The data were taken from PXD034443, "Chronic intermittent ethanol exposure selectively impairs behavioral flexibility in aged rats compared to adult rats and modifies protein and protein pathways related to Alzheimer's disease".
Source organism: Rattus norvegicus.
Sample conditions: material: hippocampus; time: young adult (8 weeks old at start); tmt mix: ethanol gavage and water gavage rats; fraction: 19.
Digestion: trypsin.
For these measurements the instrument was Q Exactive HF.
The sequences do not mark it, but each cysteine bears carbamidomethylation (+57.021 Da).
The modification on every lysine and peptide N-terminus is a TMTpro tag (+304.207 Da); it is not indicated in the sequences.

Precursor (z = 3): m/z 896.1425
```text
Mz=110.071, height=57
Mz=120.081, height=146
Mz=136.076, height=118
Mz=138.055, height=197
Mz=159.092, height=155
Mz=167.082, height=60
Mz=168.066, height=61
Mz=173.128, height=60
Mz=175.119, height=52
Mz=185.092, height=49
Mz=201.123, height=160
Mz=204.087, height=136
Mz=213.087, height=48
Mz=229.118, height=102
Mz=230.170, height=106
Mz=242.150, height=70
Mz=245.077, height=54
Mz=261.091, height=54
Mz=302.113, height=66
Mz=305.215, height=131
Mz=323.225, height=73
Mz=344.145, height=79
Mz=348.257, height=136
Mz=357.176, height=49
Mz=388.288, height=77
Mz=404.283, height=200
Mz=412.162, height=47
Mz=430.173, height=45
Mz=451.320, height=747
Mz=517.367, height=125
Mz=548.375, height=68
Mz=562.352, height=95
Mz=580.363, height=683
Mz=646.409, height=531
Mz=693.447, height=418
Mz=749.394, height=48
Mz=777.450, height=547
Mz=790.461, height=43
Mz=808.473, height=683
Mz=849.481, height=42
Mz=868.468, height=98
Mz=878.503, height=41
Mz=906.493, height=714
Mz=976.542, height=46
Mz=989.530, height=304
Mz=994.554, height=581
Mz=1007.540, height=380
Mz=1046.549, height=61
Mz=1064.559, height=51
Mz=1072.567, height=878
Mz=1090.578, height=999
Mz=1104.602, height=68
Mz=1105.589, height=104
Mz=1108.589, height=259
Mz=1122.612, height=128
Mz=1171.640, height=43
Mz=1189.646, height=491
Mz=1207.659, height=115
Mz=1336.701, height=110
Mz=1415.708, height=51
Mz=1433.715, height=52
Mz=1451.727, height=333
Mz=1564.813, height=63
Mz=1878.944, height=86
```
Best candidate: VLEMETTVEDLQWDIEK [almost certain, 99%]
Molecular formula: C107[13C]14H194N22[15N]4O39S
Explained intensity: 79%
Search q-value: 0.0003
Organism: Rattus norvegicus
Observed mass: 2685.406 Da
Ions assigned: 159.092: immonium W, 173.128: TV-CO internal, 201.123: TV internal, 229.118: VE internal, 242.150: LQ internal, 245.077: ED internal, 261.091: EM internal, 302.113: WD internal, 305.215: whole tag, 344.145: VED internal, 357.176: DLQ internal, 404.283: b1, 430.173: QWD internal, 451.320: y1, 517.367: b2, 562.352: y2-H2O, 580.363: y2, 646.409: b3, 693.447: y3, 777.450: b4, 790.461: y4-H2O, 808.473: y4, 878.503: a5, 906.493: b5, 976.542: y5-H2O, 989.530: b6-H2O, 994.554: y5, 1007.540: b6, 1090.578: b7-H2O, 1104.602: y6-H2O, 1105.589: y6-NH3, 1108.589: b7, 1122.612: y6, 1189.646: b8-H2O, 1207.659: b8, 1336.701: b9, 1433.715: b10-H2O, 1451.727: b10, 1564.813: b11, 1878.944: b13